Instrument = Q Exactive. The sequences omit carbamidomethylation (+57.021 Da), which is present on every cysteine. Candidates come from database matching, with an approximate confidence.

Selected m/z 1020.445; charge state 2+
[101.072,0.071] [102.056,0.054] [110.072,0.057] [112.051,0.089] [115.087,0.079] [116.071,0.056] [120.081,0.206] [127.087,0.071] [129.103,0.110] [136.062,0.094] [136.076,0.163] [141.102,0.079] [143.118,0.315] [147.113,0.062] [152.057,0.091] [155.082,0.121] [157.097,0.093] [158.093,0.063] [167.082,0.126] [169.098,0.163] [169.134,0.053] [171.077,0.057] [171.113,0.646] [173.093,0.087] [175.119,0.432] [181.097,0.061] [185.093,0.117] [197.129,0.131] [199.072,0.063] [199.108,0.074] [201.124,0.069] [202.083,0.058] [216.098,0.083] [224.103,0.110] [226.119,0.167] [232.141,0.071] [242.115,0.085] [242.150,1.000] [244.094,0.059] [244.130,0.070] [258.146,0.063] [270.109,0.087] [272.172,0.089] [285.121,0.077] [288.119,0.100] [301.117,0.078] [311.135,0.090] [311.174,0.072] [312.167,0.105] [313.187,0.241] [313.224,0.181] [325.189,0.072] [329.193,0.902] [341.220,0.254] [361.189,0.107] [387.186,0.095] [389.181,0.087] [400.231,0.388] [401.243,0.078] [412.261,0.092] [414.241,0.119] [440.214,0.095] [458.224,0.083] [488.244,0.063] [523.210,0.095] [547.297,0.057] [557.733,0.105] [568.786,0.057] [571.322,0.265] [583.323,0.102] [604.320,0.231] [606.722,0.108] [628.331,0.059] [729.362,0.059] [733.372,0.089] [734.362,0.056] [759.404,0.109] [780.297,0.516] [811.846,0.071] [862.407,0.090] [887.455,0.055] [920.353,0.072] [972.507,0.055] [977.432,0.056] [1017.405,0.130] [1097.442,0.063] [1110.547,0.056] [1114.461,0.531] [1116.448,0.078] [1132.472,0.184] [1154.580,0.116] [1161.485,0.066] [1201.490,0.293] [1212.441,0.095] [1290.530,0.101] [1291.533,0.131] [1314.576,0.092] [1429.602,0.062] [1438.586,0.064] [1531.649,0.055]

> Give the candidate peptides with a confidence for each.
AVAVATDISPPAS[Phospho]PCGMCR (prob. 99%)

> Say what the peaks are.
143.118,a2
158.093,y1-NH3
171.113,b2
175.119,y1
242.150,b3
270.109,int ATD-H2O
288.119,int ATD
313.224,a4
341.220,b4
387.186,int VATD
523.210,y4
557.733,y10-H3PO4++
606.722,y10++
628.331,b7
780.297,y6
920.353,y8-H3PO4
1017.405,y9-H3PO4
1114.461,y10-H3PO4
1201.490,y11-H3PO4
1212.441,y10
1314.576,y12-H3PO4
1429.602,y13-H3PO4

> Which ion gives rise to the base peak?
The signal at m/z 242.150 is annotated b3: the first 3 residues (AVA), charge 1+.

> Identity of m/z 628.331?
It is b7 at m/z 628.331: the first 7 residues (AVAVATD), charge 1+.

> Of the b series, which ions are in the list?
b2, b3, b4 and b7.

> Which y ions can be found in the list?
y1, y4, y6 and y10.